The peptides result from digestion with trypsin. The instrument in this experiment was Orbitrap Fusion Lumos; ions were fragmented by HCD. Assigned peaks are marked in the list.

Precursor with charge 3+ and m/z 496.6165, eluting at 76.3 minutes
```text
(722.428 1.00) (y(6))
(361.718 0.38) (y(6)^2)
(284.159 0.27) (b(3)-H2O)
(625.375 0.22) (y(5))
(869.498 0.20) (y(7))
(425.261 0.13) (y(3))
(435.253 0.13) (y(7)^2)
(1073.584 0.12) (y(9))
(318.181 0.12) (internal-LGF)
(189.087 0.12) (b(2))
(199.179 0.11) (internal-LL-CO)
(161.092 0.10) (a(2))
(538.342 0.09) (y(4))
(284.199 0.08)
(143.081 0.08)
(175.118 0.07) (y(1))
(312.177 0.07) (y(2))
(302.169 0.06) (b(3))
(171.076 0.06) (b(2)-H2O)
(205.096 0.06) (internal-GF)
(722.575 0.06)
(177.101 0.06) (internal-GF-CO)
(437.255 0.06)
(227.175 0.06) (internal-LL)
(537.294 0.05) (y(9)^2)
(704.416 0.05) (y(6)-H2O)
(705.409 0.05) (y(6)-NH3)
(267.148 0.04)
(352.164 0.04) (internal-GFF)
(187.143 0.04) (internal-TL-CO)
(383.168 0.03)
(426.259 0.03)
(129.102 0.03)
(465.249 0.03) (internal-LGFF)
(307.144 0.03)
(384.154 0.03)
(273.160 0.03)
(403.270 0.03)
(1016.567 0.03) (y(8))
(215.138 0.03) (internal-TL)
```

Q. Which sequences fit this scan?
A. STLLGFFPSIIHR, 99%

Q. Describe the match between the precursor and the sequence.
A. m/z calculated: 496.6172. Resulting error: -1.3 ppm.

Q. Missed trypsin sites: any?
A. Missed cleavages: none.

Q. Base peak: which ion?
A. The ion at m/z 722.428 is y(6), corresponding to the last 6 residues (PSIIHR), charge 1+.